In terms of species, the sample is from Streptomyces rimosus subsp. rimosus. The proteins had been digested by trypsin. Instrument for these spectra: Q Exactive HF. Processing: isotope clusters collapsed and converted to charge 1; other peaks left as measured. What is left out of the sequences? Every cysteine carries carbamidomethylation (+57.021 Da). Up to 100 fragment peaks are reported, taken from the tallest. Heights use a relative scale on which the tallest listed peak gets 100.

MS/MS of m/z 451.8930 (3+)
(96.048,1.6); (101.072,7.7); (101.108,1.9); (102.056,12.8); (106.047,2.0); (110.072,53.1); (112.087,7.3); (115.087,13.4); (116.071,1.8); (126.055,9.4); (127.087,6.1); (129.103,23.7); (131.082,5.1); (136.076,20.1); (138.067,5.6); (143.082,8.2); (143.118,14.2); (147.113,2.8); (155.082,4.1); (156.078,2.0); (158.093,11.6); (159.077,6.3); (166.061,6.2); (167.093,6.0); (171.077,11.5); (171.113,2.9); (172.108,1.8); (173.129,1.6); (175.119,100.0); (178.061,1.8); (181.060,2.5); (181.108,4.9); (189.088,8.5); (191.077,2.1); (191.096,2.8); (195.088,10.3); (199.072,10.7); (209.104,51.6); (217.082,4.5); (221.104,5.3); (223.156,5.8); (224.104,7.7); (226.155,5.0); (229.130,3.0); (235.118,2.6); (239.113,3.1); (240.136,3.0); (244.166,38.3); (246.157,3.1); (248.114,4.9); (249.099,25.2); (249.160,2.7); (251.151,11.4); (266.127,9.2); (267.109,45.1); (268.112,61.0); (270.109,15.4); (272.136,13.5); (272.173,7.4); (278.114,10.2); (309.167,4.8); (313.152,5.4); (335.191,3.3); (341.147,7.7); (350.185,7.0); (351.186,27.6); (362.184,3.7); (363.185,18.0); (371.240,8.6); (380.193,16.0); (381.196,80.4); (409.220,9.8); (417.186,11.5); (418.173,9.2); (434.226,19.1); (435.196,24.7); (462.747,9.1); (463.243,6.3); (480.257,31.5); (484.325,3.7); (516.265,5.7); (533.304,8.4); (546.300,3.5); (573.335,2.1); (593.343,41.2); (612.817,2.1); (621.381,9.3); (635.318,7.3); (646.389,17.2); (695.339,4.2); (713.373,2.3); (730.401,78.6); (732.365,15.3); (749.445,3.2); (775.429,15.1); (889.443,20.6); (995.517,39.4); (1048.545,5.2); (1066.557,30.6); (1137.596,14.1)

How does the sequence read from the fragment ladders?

Precursor m/z = 451.8930, charge = 3+, neutral mass = 1352.657 Da.

From a start of water plus a proton (19.018), the y ions read from the C-terminal end:
y1 175.119: +156.101 = R
y2 246.157: +71.038 = A
y3 409.220: +163.063 = Y
y4 480.257: +71.037 = A
y5 593.343: +113.086 = L/I
y6 730.401: +137.058 = H
y? 995.517: +265.116 = possibly H + Q (order not shown)
y? 1066.557: +71.040 = A
y? 1137.596: +71.039 = A
Subtract the last y ion from the whole peptide (MH+): 216.07 = possibly D + T, or E + S (order not shown)

The steps fix {216.07}AA{265.116}HLAYAR, where a mass stands for residues that they leave open. I and L are not distinguished.

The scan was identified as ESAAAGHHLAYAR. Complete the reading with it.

- ES: calculated 216.075, observed 216.07
- AGH: calculated 265.117, observed 265.116
Whole peptide: calculated 1352.659 Da, measured 1352.657.

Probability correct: 0.99
Peak labels:
| m/z | ion |
|---|---|
| 102.06 | a(1) |
| 110.07 | imm(H) |
| 112.09 | imm(R-17) |
| 136.08 | imm(Y) |
| 158.09 | y(1)-17 |
| 175.12 | y(1) |
| 189.09 | a(2) |
| 199.07 | b(2)-18 |
| 217.08 | b(2) |
| 229.13 | y(2)-17 |
| 246.16 | y(2) |
| 266.13 | internal AGH |
| 270.11 | b(3)-18 |
| 341.15 | b(4)-18 |
| 409.22 | y(3) |
| 462.75 | y(8)(2+) |
| 480.26 | y(4) |
| 593.34 | y(5) |
| 612.82 | y(12)(2+) |
| 713.37 | y(6)-17 |
| 730.40 | y(6) |
| 995.52 | y(9) |
| 1066.56 | y(10) |
| 1137.60 | y(11) |